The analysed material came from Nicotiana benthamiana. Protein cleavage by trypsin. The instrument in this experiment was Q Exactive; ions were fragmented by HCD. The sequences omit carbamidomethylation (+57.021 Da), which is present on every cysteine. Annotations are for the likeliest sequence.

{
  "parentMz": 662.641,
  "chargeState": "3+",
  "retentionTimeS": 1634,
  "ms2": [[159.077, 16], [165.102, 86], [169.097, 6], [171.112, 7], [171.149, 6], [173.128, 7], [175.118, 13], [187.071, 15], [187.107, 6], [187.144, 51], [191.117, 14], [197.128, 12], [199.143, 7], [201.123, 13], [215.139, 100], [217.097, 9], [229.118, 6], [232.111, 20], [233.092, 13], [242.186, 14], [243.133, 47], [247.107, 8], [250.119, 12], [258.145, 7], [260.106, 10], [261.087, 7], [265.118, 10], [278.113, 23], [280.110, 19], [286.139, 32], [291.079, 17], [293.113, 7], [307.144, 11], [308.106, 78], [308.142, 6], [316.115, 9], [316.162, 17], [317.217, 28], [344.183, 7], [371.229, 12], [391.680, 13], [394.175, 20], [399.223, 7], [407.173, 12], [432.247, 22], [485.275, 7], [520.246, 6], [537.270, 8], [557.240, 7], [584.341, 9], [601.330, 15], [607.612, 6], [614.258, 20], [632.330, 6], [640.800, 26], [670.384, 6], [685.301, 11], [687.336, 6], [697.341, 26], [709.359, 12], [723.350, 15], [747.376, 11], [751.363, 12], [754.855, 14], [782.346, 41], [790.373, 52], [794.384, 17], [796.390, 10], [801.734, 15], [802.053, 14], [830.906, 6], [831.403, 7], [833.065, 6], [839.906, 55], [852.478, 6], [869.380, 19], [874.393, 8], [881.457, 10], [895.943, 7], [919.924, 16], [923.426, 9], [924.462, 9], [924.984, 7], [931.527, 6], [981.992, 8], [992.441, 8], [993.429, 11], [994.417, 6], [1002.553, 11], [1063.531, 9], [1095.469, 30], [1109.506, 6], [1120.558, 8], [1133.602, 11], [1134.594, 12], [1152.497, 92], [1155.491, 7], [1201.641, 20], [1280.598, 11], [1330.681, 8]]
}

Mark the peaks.
280.110 is a2, 286.139 is int VAD, 307.144 is y2, 308.106 is b2, 391.680 is y7++, 394.175 is y3, 399.223 is int VADL, 407.173 is b3, 557.240 is y4, 614.258 is y5, 640.800 is y12++, 685.301 is y6, 697.341 is y13++, 754.855 is y14++, 782.346 is y7, 790.373 is y15++, 830.906 is y16-H2O++, 831.403 is y16-H2O++ isotope, 839.906 is y16++, 869.380 is y8, 919.924 is y17++, 1095.469 is y10, 1152.497 is y11, 1280.598 is y12

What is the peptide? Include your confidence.
FCVADLKGPESPAGYSCK
Conf.: very high

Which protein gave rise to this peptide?
Germin-like protein (LOC104233000, A0A1U7X197, Nicotiana sylvestris), residues 22 to 39 (not unique: other genes encoding it, 5).

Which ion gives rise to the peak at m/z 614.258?
Assignment for m/z 614.258: y5, i.e. the last 5 residues (GYSCK), charge 1+.

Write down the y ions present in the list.
y2, y3, y4, y5, y6, y7, y8, y10, y11, y12, y13, y14, y15, y16 and y17.